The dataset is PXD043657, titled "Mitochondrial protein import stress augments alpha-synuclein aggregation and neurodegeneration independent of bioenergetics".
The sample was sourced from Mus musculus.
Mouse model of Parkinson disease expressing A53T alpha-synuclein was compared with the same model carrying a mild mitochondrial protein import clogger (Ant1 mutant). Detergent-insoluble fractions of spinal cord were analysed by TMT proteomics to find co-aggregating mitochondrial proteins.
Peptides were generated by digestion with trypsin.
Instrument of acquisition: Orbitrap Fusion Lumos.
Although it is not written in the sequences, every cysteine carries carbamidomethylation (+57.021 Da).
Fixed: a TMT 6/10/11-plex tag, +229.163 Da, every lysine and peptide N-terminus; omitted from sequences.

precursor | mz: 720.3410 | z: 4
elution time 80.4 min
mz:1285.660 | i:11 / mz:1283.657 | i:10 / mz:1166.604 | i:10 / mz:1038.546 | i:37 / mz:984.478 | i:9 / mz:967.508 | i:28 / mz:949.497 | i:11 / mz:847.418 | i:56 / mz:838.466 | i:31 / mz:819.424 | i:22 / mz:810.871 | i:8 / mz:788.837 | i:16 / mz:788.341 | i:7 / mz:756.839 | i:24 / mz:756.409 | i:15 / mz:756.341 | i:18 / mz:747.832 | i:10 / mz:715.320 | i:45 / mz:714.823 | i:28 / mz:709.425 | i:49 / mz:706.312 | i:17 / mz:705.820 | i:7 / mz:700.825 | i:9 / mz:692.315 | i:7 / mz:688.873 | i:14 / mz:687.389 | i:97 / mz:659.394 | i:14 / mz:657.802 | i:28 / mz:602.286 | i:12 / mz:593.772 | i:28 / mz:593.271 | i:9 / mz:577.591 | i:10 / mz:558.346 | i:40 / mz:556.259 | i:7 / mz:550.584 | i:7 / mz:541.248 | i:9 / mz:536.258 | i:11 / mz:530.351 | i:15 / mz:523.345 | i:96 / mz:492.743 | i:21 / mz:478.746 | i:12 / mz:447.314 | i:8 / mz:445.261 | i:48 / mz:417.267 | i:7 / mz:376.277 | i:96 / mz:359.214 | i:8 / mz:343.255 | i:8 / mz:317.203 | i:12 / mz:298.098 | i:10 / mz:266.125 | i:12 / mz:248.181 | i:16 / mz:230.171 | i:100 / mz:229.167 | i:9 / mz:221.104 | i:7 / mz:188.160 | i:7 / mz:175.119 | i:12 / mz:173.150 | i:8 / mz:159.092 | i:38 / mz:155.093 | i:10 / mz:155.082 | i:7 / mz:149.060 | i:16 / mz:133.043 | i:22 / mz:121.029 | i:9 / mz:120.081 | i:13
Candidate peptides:
1. SQLECHSDQNM(+15.99)HQAEEWFK (prob. 0.99)
Mods: oxidation on M11; Molecular formula: C117[13C]8H186N32[15N]2O40S2; Calculated monoisotopic mass: 2877.3216 Da; Intensity explained: 77%; Protein: Neurofilament medium polypeptide (Nefm, P08553); Position in protein: 273-291; Organism: Mus musculus
Labelled peaks: 230.171 = cleaved tag; 687.389 = b4; 376.277 = y1; 523.345 = y2; 847.418 = b5; 709.425 = y3; 445.261 = b2; 715.320 = b10²⁺ isotope; 558.346 = b3; 159.092 = imm. W; 1038.546 = y6; 838.466 = y4; 593.772 = b8²⁺; 967.508 = y5; 657.802 = b9²⁺; 714.823 = b10²⁺; 819.424 = a5; 133.043 = imm. C(cam); 492.743 = b6²⁺; 706.312 = b10-NH3²⁺; 530.351 = a3; 659.394 = a4; 120.081 = imm. F; 317.203 = b1; 266.125 = internal-HQ; 536.258 = b7²⁺; 949.497 = y5-H2O; 1285.660 = y8-H2O; 1166.604 = y7; 298.098 = internal-CH; 984.478 = b6; 788.341 = b11²⁺; 705.820 = b10-H2O²⁺; 417.267 = a2